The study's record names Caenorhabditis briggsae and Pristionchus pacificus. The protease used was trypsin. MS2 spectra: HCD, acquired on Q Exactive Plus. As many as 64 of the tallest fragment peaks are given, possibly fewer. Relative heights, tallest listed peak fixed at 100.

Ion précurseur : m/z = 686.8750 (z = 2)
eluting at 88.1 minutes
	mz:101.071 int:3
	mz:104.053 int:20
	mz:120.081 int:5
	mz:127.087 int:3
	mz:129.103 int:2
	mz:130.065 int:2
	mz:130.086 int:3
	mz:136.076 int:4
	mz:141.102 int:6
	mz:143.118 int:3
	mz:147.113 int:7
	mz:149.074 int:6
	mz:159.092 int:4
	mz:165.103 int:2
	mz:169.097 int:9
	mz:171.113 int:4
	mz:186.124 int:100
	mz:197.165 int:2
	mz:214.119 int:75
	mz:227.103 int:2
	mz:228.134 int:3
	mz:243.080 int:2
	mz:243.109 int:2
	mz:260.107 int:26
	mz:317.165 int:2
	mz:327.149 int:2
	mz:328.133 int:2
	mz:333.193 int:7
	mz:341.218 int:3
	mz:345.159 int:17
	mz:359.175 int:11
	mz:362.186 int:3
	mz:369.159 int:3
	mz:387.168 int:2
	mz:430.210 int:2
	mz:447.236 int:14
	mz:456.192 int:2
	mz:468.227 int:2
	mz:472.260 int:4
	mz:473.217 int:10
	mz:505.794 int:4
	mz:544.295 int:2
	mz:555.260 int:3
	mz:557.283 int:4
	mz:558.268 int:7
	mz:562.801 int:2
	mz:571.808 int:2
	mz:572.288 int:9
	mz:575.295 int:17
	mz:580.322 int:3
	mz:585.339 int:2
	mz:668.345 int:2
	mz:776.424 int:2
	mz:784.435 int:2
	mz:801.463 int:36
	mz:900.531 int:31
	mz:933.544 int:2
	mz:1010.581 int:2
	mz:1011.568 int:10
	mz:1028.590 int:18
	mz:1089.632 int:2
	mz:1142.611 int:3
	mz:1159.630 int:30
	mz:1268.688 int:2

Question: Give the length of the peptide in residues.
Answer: Its length is 11 residues.

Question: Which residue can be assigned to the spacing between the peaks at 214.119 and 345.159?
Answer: The two peaks differ by 131.040; this matches methionine (M), residue mass 131.040.

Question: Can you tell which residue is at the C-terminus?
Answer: Lysine, K.

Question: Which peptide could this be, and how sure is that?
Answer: NVMQVLIQNWK (prob. 99%)

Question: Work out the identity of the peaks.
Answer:
101.071,imm(Q)
104.053,imm(M)
129.103,y1-H2O
130.086,y1-NH3
147.113,y1
159.092,imm(W)
186.124,a2
214.119,b2
228.134,internal QV
243.109,internal QN
260.107,internal MQ
317.165,a3
327.149,b3-H2O
328.133,b3-NH3
333.193,y2
341.218,internal QVL
345.159,b3
359.175,internal VMQ
430.210,y3-NH3
447.236,y3
456.192,b4-NH3
472.260,internal MQVL
473.217,b4
544.295,a5
555.260,b5-NH3
557.283,y4-H2O
558.268,y4-NH3
571.808,y9-NH3++
572.288,b5
575.295,y4
580.322,y9++
668.345,b6-NH3
784.435,y6-NH3
801.463,y6
900.531,y7
1011.568,y8-NH3
1028.590,y8
1142.611,y9-NH3
1159.630,y9

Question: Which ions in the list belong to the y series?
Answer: y1, y2, y3, y4, y6, y7, y8 and y9.

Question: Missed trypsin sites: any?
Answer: None present.

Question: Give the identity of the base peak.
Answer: The peak at m/z 186.124 comes from a2, that is, the first 2 residues (NV), charge 1+, minus CO.